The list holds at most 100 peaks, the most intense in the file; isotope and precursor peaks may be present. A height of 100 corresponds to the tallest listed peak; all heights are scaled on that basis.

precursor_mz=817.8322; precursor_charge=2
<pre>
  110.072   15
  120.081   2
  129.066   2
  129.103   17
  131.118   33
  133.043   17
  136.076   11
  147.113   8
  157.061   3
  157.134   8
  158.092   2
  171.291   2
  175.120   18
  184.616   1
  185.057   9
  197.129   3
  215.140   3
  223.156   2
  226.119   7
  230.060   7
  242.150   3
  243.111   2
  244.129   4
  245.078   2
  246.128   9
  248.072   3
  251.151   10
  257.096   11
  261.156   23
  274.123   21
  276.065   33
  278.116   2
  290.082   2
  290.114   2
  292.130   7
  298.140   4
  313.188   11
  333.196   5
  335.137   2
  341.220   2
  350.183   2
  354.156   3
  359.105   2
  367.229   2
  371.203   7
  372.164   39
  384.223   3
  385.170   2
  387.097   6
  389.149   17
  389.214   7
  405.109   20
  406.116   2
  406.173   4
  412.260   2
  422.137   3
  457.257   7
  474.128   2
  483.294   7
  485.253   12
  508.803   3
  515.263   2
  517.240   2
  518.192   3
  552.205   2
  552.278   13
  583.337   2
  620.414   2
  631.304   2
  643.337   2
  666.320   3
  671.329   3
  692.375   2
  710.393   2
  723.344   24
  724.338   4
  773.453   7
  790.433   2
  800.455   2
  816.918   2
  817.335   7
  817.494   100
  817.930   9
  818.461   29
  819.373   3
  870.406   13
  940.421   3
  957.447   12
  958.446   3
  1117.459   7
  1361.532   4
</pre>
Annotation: y_6 at 723.344, y_2 at 261.156, b_2 at 274.123, int(C(cam)DE) at 405.109, y_1-H2O at 129.103, imm. C(cam) at 133.043, b_3 at 389.149, y_4 at 552.278, y_7 at 870.406, y_8 at 957.447, imm. Y at 136.076, a_2 at 246.128, y_1 at 147.113, int(SFG) at 292.130, y_3-H2O at 371.203, y_3 at 389.214, int(C(cam)DE-H2O) at 387.097, y_2-NH3 at 244.129, y_11 at 1361.532, int(NYQ) at 406.173, y_5 at 666.320, y_8 isotope at 958.446, b_4 at 518.192, y_8-NH3 at 940.421, imm. F at 120.081, int(C(cam)DE) isotope at 406.116, int(GNY) at 335.137
Leading candidate: IC(cam)DEC(cam)SFGNYQNK
Probability: 99%
Alternative assignments: none
Elemental formula: C67H99N19O25S2
Intensity explained: 35%
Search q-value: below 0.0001
Order not fixed by the main ion series: I1-C2

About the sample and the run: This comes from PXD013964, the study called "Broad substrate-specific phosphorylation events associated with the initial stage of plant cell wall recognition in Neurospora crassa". Sample: Neurospora crassa. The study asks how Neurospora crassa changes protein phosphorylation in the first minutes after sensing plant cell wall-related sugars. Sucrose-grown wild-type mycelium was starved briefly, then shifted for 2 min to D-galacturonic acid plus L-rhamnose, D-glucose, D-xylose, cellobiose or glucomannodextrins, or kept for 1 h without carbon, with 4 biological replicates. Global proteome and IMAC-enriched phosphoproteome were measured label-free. Proteins were proteolysed with trypsin. Instrument of acquisition: Q Exactive.